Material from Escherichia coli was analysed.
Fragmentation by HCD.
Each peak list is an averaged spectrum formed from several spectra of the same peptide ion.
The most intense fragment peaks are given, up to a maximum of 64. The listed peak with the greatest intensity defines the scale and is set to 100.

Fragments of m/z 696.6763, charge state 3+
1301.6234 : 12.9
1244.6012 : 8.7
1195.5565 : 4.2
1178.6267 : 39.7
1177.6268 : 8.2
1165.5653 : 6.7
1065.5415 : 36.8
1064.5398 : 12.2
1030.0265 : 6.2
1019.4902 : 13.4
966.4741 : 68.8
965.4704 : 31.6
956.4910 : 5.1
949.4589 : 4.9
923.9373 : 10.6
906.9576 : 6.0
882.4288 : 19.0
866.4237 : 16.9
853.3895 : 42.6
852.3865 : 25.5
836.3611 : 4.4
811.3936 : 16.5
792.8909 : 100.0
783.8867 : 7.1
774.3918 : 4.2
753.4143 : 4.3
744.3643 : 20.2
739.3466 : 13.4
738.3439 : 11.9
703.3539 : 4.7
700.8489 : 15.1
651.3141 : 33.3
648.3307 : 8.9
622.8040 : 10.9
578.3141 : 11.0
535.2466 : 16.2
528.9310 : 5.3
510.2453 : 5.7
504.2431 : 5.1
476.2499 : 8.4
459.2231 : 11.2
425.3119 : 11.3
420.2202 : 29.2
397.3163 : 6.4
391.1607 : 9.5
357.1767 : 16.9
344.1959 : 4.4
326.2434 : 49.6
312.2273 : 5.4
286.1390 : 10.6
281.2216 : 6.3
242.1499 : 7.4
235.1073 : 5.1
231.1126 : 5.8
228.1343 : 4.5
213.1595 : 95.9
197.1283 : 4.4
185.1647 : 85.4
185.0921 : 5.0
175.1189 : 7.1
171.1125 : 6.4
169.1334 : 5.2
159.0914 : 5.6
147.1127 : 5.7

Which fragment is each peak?
175.1189 is y1; 420.2202 is y4; 535.2466 is y5; 648.3307 is y6; 811.3936 is y7; 882.4288 is y8; 1019.4902 is y9; 510.2453 is y9++; 1244.6012 is y11; 622.8040 is y11++; 1301.6234 is y12; 651.3141 is y12++; 700.8489 is y13++; 744.3643 is y14++; 792.8909 is y15++; 866.4237 is y16++; 923.9373 is y17++; 242.1499 is b3; 357.1767 is b4; 504.2431 is b5; 783.8867 is y15-H2O++; 476.2499 is a5; 286.1390 is internal-GLD

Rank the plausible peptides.
AGLDFPSVGPQHAYLN[Deamidated]STGR
Conf.: firm